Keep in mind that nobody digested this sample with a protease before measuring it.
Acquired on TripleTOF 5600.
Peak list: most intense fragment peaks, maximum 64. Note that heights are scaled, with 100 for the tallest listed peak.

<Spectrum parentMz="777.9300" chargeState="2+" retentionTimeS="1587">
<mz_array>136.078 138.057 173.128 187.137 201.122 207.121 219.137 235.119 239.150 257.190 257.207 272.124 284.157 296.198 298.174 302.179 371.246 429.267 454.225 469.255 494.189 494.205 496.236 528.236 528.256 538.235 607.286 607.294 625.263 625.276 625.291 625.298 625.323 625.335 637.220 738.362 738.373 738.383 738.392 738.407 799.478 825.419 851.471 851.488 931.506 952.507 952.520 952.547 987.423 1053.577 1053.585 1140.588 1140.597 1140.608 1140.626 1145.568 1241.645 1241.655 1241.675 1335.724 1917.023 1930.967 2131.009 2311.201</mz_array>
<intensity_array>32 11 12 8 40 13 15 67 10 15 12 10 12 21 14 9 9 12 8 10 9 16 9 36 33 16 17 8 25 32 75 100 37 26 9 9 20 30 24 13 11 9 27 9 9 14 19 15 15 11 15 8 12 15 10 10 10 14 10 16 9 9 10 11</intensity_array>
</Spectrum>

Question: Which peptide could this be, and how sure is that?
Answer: ISITSTTLLPHSGDI, probability 0.99

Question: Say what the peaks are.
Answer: 173.128 -> a2 | 201.122 -> b2 | 296.198 -> b3-H2O | 429.267 -> internal-TTLL | 494.205 -> internal-PHSGD | 528.236 -> y5 | 607.286 -> y6-H2O | 625.291 -> y6 | 738.383 -> y7 | 799.478 -> b8-H2O | 851.471 -> y8 | 952.507 -> y9 | 1053.577 -> y10 | 1140.588 -> y11 | 1241.645 -> y12

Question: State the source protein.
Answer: Solute carrier family 53 member 1 (XPR1, Q9UBH6), residues 577 to 591.

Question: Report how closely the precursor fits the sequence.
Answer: The calculated m/z comes out at 777.9223, for an error of +9.9 ppm.